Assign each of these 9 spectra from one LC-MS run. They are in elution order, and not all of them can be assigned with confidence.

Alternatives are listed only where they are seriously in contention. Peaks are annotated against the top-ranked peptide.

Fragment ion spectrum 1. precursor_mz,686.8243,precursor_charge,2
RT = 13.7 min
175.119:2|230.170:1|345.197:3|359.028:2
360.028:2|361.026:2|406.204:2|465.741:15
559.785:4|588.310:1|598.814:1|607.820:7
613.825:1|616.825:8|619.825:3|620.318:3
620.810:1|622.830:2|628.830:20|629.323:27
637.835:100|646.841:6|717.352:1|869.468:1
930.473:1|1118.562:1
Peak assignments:
* 175.119 = y1 +R
* 406.204 = y4 +SGS
* 345.197 = b1 +[TMT6plex]-D
* 588.310 = y6-H3PO4
* 717.352 = y7-H3PO4
* 930.473 = y9-H3PO4
* 465.741 = y9-H3PO4^2+
* 869.468 = b6-H3PO4
* 637.835 = precursor-H3PO4^2+
* 230.170 = cleaved tag
Top hit: [TMT6plex]-DGRELS[Phospho]SGSR, 0.95
Modifications: a TMT 6/10/11-plex tag on the N-terminus and phosphorylation on S6
Elemental formula: C48[13C]4H91N17[15N]O23P
Share of listed intensity explained: 59%

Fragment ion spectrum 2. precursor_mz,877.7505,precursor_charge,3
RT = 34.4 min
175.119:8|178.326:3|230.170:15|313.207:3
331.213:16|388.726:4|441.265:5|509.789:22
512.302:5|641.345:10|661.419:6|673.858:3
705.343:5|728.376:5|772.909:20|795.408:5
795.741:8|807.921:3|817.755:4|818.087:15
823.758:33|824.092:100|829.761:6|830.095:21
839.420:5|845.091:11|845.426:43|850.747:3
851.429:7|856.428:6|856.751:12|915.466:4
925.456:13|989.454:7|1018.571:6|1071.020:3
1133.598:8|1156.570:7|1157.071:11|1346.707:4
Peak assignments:
* 175.119 = y1 +R
* 661.419 = y3 +K[TMT6plex]E
* 331.213 = y3^2+
* 388.726 = y4^2+ +D
* 1018.571 = y6 +LE
* 509.789 = y6^2+
* 1133.598 = y7 +D
* 1346.707 = y9 +NV
* 673.858 = y9^2+
* 772.909 = y11^2+ +PT
* 705.343 = b4
* 441.265 = b2-CH4SO
* 512.302 = b3-CH4SO
* 641.345 = b4-CH4SO
* 728.376 = b5-CH4SO
* 989.454 = b7-H3PO4
* 845.091 = precursor-H3PO4^3+
* 230.170 = cleaved tag
Top hit: [TMT6plex]-M[Oxidation]QAESQS[Phospho]PTNVDLEDK[TMT6plex]ER, 0.65 or [TMT6plex]-M[Oxidation]QAES[Phospho]QSPTNVDLEDK[TMT6plex]ER, 0.20

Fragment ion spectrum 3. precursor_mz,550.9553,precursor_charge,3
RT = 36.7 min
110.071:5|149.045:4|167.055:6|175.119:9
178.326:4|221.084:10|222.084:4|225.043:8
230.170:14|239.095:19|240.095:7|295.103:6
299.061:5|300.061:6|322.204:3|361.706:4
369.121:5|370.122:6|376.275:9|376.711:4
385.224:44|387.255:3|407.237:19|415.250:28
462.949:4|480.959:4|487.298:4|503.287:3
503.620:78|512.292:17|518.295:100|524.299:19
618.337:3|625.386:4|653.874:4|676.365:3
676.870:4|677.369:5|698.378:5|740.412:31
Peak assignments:
* 175.119 = y1 +R
* 487.298 = y4 +VNV
* 322.204 = y5^2+ +R
* 415.250 = b3 +[TMT6plex]-GGA
* 625.386 = b5 +PL
* 740.412 = b6 +D
* 407.237 = y7-H3PO4^2+
* 387.255 = a3
* 518.295 = precursor-H3PO4^3+
* 230.170 = cleaved tag
Top hit: [TMT6plex]-GGAPLDTS[Phospho]RVNVR, 0.75 or [TMT6plex]-GGAPLDT[Phospho]SRVNVR, 0.25

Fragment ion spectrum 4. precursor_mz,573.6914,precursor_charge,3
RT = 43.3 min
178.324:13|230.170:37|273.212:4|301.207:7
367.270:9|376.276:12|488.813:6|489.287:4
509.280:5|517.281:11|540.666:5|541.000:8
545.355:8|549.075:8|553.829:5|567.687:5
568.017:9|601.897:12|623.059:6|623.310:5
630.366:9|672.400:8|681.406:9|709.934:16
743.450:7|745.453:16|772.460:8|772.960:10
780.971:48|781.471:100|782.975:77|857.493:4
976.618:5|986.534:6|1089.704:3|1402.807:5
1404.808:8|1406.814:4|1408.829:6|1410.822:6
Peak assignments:
* 376.276 = y1 +K[TMT6plex]
* 367.270 = y2^2+ +K[TMT6plex]
* 976.618 = y4 +NE
* 488.813 = y4^2+
* 1089.704 = y5 +L
* 545.355 = y5^2+
* 601.897 = y6^2+ +I
* 709.934 = y8^2+ +SE
* 301.207 = b1 +[TMT6plex]-A
* 517.281 = b3 +SE
* 630.366 = b4 +I
* 743.450 = b5 +L
* 857.493 = b6 +N
* 986.534 = b7 +E
* 672.400 = b8^2+ +K[TMT6plex]
* 273.212 = a1
* 489.287 = a3
* 567.687 = precursor-H2O^3+
* 568.017 = precursor-NH3^3+
* 230.170 = cleaved tag
Top hit: [TMT6plex]-ASEILNEK[TMT6plex]K[TMT6plex], 0.99
Modifications: a TMT 6/10/11-plex tag on the N-terminus, a TMT 6/10/11-plex tag on K8 and a TMT 6/10/11-plex tag on K9
Elemental formula: C68[13C]12H138N15[15N]3O22
Share of listed intensity explained: 34%

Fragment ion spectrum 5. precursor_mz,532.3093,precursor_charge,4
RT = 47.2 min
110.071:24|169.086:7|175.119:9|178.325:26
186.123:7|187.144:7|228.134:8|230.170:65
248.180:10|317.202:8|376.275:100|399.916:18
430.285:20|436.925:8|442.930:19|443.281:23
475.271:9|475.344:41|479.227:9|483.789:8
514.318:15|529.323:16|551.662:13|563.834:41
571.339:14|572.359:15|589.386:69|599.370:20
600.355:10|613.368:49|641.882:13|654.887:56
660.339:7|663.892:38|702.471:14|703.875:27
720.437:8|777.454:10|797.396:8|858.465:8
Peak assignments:
* 376.275 = y1 +K[TMT6plex]
* 475.344 = y2 +V
* 589.386 = y3 +N
* 702.471 = y4 +I
* 443.281 = b2 +[TMT6plex]-NV
* 514.318 = b3 +A
* 571.339 = b4 +G
* 529.323 = b6^2+ +EK[TMT6plex]
* 572.359 = y3-NH3
* 563.834 = b7-H3PO4^2+
* 613.368 = b8-H3PO4^2+
* 663.892 = b9-H3PO4^2+
* 703.875 = b9-H2O^2+
* 720.437 = b10-H3PO4^2+
* 777.454 = b11-H3PO4^2+
* 228.134 = internal-IN
* 230.170 = cleaved tag
Top hit: [TMT6plex]-NVAGEK[TMT6plex]S[Phospho]VTINVK[TMT6plex], 0.99
Modifications: a TMT 6/10/11-plex tag on the N-terminus, a TMT 6/10/11-plex tag on K6, phosphorylation on S7 and a TMT 6/10/11-plex tag on K13
Elemental formula: C82[13C]12H164N20[15N]3O29P
Share of listed intensity explained: 63%

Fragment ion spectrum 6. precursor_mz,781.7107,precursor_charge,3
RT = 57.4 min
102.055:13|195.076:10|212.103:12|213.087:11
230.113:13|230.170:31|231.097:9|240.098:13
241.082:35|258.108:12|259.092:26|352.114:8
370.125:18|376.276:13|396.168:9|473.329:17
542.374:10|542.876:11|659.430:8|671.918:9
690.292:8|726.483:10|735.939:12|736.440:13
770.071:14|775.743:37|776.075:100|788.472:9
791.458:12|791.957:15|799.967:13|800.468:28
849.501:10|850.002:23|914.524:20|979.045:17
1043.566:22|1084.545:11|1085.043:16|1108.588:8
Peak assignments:
* 376.276 = y1 +K[TMT6plex]
* 102.055 = imm. E
* 230.170 = cleaved tag
Top hit: [TMT6plex]-ASGEHVTEEEIES[Phospho]LM[Oxidation]K[TMT6plex], 0.30 or [TMT6plex]-AS[Phospho]GEHVTEEEIESLM[Oxidation]K[TMT6plex], 0.20 or [TMT6plex]-YLRQTRS[Phospho]NC[Methylthio]SQGSMK[TMT6plex], 0.15 or [TMT6plex]-ASGEHVT[Phospho]EEEIESLM[Oxidation]K[TMT6plex], 0.05

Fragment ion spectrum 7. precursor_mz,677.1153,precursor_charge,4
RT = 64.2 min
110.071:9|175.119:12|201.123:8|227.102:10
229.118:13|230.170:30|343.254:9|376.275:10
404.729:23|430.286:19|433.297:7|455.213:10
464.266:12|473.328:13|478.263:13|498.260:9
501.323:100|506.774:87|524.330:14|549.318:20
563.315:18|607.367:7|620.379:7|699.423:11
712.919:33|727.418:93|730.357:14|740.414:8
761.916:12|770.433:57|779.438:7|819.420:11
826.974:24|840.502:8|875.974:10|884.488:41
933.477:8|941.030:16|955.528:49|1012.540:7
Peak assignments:
* 175.119 = y1 +R
* 524.330 = y4 +HIV
* 819.420 = y11^2+
* 933.477 = y13^2+ +DI
* 343.254 = b1 +[TMT6plex]-L
* 430.286 = b2 +S
* 501.323 = b3 +A
* 727.418 = b5 +PE
* 840.502 = b6 +L
* 955.528 = b7 +D
* 607.367 = y5-H3PO4
* 620.379 = y8-H3PO4^2+
* 712.919 = y10-H3PO4^2+
* 770.433 = y11-H3PO4^2+
* 826.974 = y12-H3PO4^2+
* 884.488 = y13-H3PO4^2+
* 941.030 = y14-H3PO4^2+
* 473.328 = a3
* 699.423 = a5
* 201.123 = internal-LD-CO
* 227.102 = internal-PE
* 229.118 = internal-LD
* 455.213 = internal-PELD
* 110.071 = imm. H
* 230.170 = cleaved tag
Top hit: [TMT6plex]-LSAPELDIDANFK[TMT6plex]QT[Phospho]HIVR, 0.99
Modifications: a TMT 6/10/11-plex tag on the N-terminus, a TMT 6/10/11-plex tag on K13 and phosphorylation on T15
Elemental formula: C112[13C]8H196N29[15N]2O37P
Share of listed intensity explained: 70%

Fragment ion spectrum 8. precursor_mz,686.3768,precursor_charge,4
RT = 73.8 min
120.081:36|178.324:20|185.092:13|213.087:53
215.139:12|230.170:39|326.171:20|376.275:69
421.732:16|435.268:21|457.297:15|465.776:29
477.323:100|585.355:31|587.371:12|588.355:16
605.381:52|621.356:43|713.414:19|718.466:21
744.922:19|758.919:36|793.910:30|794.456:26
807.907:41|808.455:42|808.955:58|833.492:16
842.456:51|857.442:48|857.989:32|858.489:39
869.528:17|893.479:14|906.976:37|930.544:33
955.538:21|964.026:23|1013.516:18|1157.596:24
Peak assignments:
* 376.275 = y1 +K[TMT6plex]
* 477.323 = y2 +T
* 605.381 = y3 +Q
* 718.466 = y4 +L
* 833.492 = y5 +D
* 930.544 = y6 +P
* 465.776 = y6^2+
* 807.907 = b12^2+
* 857.442 = b13^2+ +V
* 906.976 = b14^2+ +V
* 587.371 = y3-H2O
* 588.355 = y3-NH3
* 621.356 = b10-H3PO4^2+
* 758.919 = b12-H3PO4^2+
* 808.455 = b13-H3PO4^2+
* 857.989 = b14-H3PO4^2+
* 964.026 = b16-H3PO4^2+
* 185.092 = internal-PD-CO
* 213.087 = internal-PD
* 215.139 = internal-IT
* 326.171 = internal-PDL
* 120.081 = imm. F
* 230.170 = cleaved tag
* 808.955 = b13-H3PO4^2+ isotope
* 858.489 = b14-H3PO4^2+ isotope
Top hit: [TMT6plex]-DT[Phospho]TGTALRITQFVVPDLQTK[TMT6plex], 0.40 or [TMT6plex]-DTT[Phospho]GTALRITQFVVPDLQTK[TMT6plex], 0.30 or [TMT6plex]-DTTGT[Phospho]ALRITQFVVPDLQTK[TMT6plex], 0.20

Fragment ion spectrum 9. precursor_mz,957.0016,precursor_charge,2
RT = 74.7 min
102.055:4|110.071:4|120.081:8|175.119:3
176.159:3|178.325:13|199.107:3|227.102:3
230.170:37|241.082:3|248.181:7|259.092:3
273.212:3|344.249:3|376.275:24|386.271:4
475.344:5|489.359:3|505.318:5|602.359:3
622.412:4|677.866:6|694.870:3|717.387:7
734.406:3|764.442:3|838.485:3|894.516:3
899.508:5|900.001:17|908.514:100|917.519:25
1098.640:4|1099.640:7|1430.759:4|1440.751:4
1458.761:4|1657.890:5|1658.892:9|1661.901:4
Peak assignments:
* 376.275 = y1 +K[TMT6plex]
* 505.318 = y2 +E
* 838.485 = y5 +GLY
* 1098.640 = y7 +FL
* 386.271 = b1 +[TMT6plex]-R
* 764.442 = y4-NH3
* 602.359 = b3-H3PO4
* 717.387 = b4-H3PO4
* 102.055 = imm. E
* 120.081 = imm. F
* 230.170 = cleaved tag
Top hit: [TMT6plex]-RFS[Phospho]DFLGLYEK[TMT6plex], 0.99
Modifications: a TMT 6/10/11-plex tag on the N-terminus, phosphorylation on S3 and a TMT 6/10/11-plex tag on K11
Elemental formula: C81[13C]8H136N17[15N]2O25P
Share of listed intensity explained: 28%

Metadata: Sample from Mus musculus. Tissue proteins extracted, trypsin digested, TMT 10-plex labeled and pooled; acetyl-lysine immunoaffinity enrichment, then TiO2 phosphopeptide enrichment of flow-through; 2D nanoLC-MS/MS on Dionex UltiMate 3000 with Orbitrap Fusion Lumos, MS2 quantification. Recorded for this sample: strain: C57BL/6J; material: quadriceps muscle; extract: TiO2 phosphopeptide enrichment (acetyl-lysine flow-through); sex: female; mixed groups: young, aged, aged + Corylin, pooled reference. Protein cleavage by trypsin. Instrument for these spectra: Orbitrap Fusion Lumos.